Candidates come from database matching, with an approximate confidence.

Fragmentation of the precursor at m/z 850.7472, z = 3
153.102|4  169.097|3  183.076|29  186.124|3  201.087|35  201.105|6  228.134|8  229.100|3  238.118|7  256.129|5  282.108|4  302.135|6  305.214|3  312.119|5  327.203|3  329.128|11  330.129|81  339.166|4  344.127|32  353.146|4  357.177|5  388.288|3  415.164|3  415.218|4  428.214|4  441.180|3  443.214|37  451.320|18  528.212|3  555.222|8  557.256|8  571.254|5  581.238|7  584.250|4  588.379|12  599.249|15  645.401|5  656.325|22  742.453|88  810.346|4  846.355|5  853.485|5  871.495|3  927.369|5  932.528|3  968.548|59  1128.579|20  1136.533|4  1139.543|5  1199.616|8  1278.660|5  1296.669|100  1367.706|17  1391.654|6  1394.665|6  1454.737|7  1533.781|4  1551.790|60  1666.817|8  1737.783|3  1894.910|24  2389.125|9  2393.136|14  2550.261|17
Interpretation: [Acetyl]-SAELNVPMDPSAPAC[Carbamidomethyl]PEPGHK[TMTpro] 0.99
Elemental formula: C103[13C]7H173N27[15N]2O36S2 | Precursor mass error: -0.7 ppm | Intensity explained: 87% | Stretches of unproven order: S1-A2, P7-M8
Peak annotations: AP internal at 169.097, b2-H2O+ at 183.076, b2+ at 201.087, PM-CO internal at 201.105, LN internal at 228.134, PM internal at 229.100, PSA-H2O internal at 238.118, PSA internal at 256.129, a3+ at 302.135, cleaved tag at 305.214, b3-H2O+ at 312.119, LNV internal at 327.203, PAC[Carbamidomethyl] internal at 329.128, b3+ at 330.129, ELN-H2O internal at 339.166, PMD internal at 344.127, ELN internal at 357.177, a4+ at 415.218, AELN internal at 428.214, PMDP internal at 441.180, b4+ at 443.214, y1+ at 451.320, PMDPS internal at 528.212, PAC[Carbamidomethyl]PE internal at 555.222, b5+ at 557.256, PSAPAC[Carbamidomethyl] internal at 584.250, y2+ at 588.379, PMDPSA internal at 599.249, y3+ at 645.401, b6+ at 656.325, y4+ at 742.453, y5-H2O+ at 853.485, y5+ at 871.495, y6+ at 968.548, y7+ at 1128.579, y8+ at 1199.616, y9-H2O+ at 1278.660, y9+ at 1296.669, y10+ at 1367.706, y11+ at 1454.737, y12-H2O+ at 1533.781, y12+ at 1551.790, y13+ at 1666.817, y15+ at 1894.910

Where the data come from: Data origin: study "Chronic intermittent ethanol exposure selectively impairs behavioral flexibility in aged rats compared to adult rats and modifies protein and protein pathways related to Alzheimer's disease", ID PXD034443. Sample from Rattus norvegicus. Protein digestion was performed with trypsin. Tandem mass spectra were obtained on Q Exactive HF.